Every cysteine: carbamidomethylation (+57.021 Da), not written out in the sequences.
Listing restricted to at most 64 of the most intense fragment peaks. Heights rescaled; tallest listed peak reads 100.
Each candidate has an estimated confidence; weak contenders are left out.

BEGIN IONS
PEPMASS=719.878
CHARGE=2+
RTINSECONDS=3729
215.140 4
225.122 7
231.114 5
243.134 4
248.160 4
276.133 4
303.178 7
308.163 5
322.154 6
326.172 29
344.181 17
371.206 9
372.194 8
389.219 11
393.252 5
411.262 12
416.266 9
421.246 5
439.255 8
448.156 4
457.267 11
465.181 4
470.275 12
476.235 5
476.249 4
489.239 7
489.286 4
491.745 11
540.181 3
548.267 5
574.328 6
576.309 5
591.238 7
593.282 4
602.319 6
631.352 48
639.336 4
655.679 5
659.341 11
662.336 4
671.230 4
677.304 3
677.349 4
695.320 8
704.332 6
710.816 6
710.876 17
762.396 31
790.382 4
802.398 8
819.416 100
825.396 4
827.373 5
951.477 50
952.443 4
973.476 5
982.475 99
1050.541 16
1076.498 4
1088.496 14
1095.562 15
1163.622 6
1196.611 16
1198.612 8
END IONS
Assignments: y2 +QR at 303.178; y3 +L at 416.266; y5 +SA at 574.328; y6 +G at 631.352; y7 +M at 762.396; y8 +G at 819.416; y9 +Y at 982.475; y9²⁺ at 491.745; y10 +I at 1095.562; y11 +T at 1196.611; b2 +EI at 243.134; b3 +T at 344.181; b4 +I at 457.267; b6 +YG at 677.349; b9 +MGS at 952.443; y4-NH3 at 470.275; y8-NH3 at 802.398; b2-H2O at 225.122; b3-H2O at 326.172; b4-H2O at 439.255; b5-H2O at 602.319; b6-H2O at 659.341; b7-H2O at 790.382; a2 at 215.140; precursor-H2O²⁺ at 710.876
Suggested sequence: EITIYGMGSALQR, firm, 99%
Molecular formula: C62H103N17O20S
Calculated monoisotopic mass: 1437.7286 Da
Cleavages seen: 10 of 12
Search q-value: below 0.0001
Precursor neutral mass: 1437.741 Da

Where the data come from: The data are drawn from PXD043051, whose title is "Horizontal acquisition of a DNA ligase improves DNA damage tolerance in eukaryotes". Source species: Adineta vaga. Protein cleavage by trypsin. Instrument = timsTOF Pro.